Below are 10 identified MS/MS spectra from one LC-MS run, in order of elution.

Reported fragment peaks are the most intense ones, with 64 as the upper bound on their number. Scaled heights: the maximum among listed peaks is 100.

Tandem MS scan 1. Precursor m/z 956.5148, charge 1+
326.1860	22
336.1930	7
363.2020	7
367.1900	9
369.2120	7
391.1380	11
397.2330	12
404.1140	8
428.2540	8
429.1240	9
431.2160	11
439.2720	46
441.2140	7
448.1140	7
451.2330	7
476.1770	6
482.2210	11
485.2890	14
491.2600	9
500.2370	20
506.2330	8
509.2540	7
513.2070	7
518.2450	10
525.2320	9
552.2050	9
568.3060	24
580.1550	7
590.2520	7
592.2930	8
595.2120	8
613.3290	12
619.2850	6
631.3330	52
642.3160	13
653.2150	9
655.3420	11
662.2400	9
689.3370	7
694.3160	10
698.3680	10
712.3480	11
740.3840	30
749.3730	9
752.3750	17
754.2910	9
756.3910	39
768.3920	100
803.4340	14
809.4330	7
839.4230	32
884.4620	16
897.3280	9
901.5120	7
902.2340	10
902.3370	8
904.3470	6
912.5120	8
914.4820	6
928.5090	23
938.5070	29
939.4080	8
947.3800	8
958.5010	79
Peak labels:
326.1860 → y3
431.2160 → int ITSE
439.2720 → y4
451.2330 → int ELHA
500.2370 → b5-H2O
518.2450 → b5
568.3060 → y5
613.3290 → b6-H2O
631.3330 → b6
655.3420 → y6
756.3910 → y7
768.3920 → b7
839.4230 → b8
938.5070 → prec-H2O
Best candidate: SITSELHAV
Certainty: 0.99
Next best: none close
Molecular formula: C41H69N11O15 | Explained intensity: 43% | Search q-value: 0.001

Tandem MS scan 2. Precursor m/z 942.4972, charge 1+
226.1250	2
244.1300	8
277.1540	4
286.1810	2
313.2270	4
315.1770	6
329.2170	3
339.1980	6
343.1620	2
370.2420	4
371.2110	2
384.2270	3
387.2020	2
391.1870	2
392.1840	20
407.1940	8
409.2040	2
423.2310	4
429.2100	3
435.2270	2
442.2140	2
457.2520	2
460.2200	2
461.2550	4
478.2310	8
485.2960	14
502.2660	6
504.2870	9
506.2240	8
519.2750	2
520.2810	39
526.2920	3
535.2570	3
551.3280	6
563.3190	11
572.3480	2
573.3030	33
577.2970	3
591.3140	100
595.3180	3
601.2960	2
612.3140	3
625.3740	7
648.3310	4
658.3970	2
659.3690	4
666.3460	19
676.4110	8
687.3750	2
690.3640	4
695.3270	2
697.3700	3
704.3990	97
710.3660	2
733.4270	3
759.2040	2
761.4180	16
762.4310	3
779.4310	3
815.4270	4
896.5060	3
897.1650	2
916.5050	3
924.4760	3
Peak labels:
244.1300 → int DK
277.1540 → b2
313.2270 → int KAL
370.2420 → int KALG
392.1840 → b3
407.1940 → int YDK
423.2310 → y4
478.2310 → int YDKA
502.2660 → b4-H2O
520.2810 → b4
551.3280 → y5
563.3190 → a5
573.3030 → b5-H2O
591.3140 → b5
648.3310 → y6-H2O
666.3460 → y6
676.4110 → a6
687.3750 → b6-NH3
704.3990 → b6
733.4270 → a7
761.4180 → b7
762.4310 → b7 M+1
924.4760 → prec-H2O
Best candidate: LYDKALGY
Certainty: 0.99
Next best: none close
Molecular formula: C45H67N9O13 | Explained intensity: 74% | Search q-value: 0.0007

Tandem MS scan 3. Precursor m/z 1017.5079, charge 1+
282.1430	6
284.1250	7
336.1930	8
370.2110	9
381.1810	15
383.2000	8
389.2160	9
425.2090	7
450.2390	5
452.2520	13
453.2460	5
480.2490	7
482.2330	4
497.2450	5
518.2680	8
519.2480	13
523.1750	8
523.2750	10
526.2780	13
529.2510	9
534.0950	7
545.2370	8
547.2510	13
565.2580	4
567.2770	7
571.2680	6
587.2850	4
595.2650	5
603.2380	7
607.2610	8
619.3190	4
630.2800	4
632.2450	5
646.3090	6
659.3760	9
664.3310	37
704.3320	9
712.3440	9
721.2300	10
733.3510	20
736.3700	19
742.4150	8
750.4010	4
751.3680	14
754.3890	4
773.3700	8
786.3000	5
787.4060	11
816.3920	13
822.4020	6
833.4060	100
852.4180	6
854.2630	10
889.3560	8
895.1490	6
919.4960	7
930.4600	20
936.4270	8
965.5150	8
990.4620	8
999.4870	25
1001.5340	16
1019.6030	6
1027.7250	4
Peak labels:
282.1430 → b3
284.1250 → int PAD
381.1810 → int PPAD
383.2000 → int PADV
450.2390 → b5
453.2460 → y4
480.2490 → int PPADV
547.2510 → b6-H2O
565.2580 → b6
567.2770 → int PPADVS
571.2680 → int PADVST
646.3090 → b7-H2O
664.3310 → b7
733.3510 → b8-H2O
736.3700 → y7
751.3680 → b8
833.4060 → y8
852.4180 → b9
930.4600 → y9
999.4870 → prec-H2O
Best candidate: SPPPADVSTF
Certainty: 0.99
Next best: none close
Molecular formula: C46H68N10O16 | Explained intensity: 49% | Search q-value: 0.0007

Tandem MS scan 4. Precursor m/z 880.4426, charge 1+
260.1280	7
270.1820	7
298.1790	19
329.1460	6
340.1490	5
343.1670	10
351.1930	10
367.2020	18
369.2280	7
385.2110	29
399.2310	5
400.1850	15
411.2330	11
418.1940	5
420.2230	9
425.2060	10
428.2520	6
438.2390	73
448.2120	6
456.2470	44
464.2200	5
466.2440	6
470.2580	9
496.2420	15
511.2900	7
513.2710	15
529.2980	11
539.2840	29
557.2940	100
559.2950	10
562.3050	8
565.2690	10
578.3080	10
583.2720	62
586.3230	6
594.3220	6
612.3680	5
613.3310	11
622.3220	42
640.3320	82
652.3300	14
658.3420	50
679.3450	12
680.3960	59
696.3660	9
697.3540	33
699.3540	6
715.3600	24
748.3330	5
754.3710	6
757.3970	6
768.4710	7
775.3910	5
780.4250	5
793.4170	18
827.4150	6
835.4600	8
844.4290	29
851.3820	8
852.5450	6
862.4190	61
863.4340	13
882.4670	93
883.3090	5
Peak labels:
260.1280 → int SAT
270.1820 → a3
298.1790 → b3
367.2020 → b4-H2O
385.2110 → b4
425.2060 → y4
428.2520 → a5
438.2390 → b5-H2O
456.2470 → b5
470.2580 → int PLSAT
496.2420 → y5
529.2980 → a6
539.2840 → b6-H2O
557.2940 → b6
565.2690 → y6-H2O
583.2720 → y6
640.3320 → b7-H2O
658.3420 → b7
696.3660 → y7
697.3540 → b8-H2O
715.3600 → b8
775.3910 → y8-H2O
793.4170 → y8
862.4190 → prec-H2O
863.4340 → prec-NH3
Best candidate: SPLSATTGF
Certainty: 0.99
Next best: none close
Molecular formula: C39H61N9O14 | Explained intensity: 60% | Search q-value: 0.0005

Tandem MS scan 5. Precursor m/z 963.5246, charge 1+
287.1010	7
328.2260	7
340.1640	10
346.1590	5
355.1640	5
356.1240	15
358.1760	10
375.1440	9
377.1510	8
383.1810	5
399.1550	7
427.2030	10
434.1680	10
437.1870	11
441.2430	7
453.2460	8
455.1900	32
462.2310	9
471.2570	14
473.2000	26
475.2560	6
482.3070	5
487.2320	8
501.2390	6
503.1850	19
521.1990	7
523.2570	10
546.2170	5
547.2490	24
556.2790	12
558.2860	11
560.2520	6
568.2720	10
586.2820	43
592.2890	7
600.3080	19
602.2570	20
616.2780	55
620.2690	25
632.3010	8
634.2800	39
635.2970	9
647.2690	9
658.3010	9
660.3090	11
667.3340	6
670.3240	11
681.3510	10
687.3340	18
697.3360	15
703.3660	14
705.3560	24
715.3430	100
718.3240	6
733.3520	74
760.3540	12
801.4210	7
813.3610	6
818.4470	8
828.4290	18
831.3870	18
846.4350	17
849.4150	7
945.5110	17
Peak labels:
287.1010 → int DGGG
547.2490 → b6
616.2780 → b7-H2O
634.2800 → b7
703.3660 → y8
705.3560 → a8
715.3430 → b8-H2O
733.3520 → b8
818.4470 → a9
828.4290 → b9-H2O
846.4350 → b9
945.5110 → prec-H2O
Best candidate: FIDGGGSVLV
Certainty: 0.99
Next best: none close
Molecular formula: C44H70N10O14 | Explained intensity: 40% | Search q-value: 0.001

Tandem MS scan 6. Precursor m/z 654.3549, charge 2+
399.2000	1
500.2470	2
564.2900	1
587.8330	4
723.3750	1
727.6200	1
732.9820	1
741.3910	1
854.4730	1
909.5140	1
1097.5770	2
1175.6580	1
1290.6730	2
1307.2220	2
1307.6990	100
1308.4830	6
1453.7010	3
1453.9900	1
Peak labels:
399.2000 → y3
500.2470 → y4
587.8330 → b10^2+
723.3750 → y6-H2O
741.3910 → y6
854.4730 → y7
909.5140 → b8
1307.6990 → prec
Best candidate: PLDQLQITHKD
Certainty: 0.90
Next best: none close
Molecular formula: C57H94N16O19 | Explained intensity: 84% | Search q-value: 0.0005

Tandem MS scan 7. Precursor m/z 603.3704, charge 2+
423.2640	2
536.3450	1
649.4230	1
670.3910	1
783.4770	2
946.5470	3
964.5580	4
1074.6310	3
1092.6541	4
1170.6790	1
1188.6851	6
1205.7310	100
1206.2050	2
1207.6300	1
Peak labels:
423.2640 → y3
536.3450 → y4
649.4230 → y5
670.3910 → b5
783.4770 → b6
946.5470 → b7
964.5580 → y7
1074.6310 → b8
1205.7310 → prec
Best candidate: KLWELLYKL
Certainty: 0.90
Next best: none close
Molecular formula: C61H96N12O13 | Explained intensity: 90% | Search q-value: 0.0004

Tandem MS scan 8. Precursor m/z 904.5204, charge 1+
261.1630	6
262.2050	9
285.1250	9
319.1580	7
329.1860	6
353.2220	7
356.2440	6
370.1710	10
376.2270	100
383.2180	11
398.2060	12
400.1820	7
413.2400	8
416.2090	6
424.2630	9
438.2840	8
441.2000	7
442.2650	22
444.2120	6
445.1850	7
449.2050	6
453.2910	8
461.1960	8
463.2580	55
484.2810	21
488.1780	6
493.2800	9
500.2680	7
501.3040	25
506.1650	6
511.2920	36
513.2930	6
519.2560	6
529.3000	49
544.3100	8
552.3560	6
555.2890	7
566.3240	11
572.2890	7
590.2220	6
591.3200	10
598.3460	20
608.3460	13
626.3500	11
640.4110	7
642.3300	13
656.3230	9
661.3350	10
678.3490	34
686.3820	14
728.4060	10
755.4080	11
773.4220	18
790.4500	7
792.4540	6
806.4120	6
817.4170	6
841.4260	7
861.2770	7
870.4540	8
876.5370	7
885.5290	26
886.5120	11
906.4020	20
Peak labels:
261.1630 → y2-H2O
329.1860 → int LSGA
353.2220 → b4-H2O
376.2270 → y3
424.2630 → b5-H2O
442.2650 → b5
463.2580 → y4
501.3040 → a6
511.2920 → b6-H2O
529.3000 → b6
591.3200 → y6
608.3460 → b7-H2O
626.3500 → b7
678.3490 → y7
755.4080 → b8-H2O
773.4220 → b8
886.5120 → prec-H2O
Best candidate: LLSGASPFL
Certainty: 0.98
Next best: none close
Molecular formula: C43H69N9O12 | Explained intensity: 50% | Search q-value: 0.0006

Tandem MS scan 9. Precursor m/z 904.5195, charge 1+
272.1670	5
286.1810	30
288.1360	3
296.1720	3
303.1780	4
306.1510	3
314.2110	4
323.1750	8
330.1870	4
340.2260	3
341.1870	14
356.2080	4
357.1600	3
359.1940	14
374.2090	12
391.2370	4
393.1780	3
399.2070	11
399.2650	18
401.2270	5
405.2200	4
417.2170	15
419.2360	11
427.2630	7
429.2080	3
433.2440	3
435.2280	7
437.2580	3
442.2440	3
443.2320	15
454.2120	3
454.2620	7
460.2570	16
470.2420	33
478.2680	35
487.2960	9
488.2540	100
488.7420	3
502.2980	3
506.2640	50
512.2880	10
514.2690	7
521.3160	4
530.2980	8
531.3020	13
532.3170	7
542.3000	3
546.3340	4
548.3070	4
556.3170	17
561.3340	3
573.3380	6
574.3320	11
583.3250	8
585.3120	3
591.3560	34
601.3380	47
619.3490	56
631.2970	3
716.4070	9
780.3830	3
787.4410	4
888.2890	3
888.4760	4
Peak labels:
272.1670 → b3
286.1810 → y3
288.1360 → int ASF-H2O
306.1510 → int ASF
341.1870 → b4-H2O
359.1940 → b4
399.2650 → y4
419.2360 → int LASF
478.2680 → a5
488.2540 → b5-H2O
506.2640 → b5
546.3340 → y5
591.3560 → a6
601.3380 → b6-H2O
619.3490 → b6
716.4070 → b7
787.4410 → b8
Best candidate: SLASFIPAV
Certainty: 0.90
Next best: VASTFIPGL 0.05
Molecular formula: C43H69N9O12 | Explained intensity: 58% | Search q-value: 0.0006

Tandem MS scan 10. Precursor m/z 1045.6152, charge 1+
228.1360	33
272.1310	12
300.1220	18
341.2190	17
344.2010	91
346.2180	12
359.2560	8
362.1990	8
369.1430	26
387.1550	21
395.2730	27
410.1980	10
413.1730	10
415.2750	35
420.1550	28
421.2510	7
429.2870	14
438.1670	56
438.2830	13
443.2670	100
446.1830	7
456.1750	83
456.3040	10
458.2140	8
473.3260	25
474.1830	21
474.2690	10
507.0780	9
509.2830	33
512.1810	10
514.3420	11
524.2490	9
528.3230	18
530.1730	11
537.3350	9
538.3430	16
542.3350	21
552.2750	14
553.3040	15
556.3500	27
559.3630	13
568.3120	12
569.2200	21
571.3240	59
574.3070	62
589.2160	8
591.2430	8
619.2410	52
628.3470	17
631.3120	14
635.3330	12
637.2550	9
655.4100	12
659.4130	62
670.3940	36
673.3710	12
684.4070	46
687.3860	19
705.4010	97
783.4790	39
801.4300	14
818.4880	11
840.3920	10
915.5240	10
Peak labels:
228.1360 → b2
341.2190 → b3
344.2010 → y3-H2O
346.2180 → int VFV
421.2510 → b4-NH3
438.2830 → b4
443.2670 → int PVFV
509.2830 → y4
537.3350 → b5
574.3070 → int PVFVM
684.4070 → b6
705.4010 → y6
783.4790 → b7
818.4880 → y7
Best candidate: VQIPVFVMI
Certainty: 0.99
Next best: none close
Molecular formula: C51H84N10O11S | Explained intensity: 36% | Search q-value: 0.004

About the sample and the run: Sample species: Homo sapiens. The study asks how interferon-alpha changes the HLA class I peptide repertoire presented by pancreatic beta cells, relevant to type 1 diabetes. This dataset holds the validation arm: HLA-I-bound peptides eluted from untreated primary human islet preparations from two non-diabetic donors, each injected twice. Experimental condition: material: pancreatic islets; clinical group: non-diabetic donor; treatment: none (untreated); extract: HLA class I-bound peptides (W6/32 immunoprecipitation). Prep note: protease digestion skipped. For these measurements the instrument was timsTOF SCP.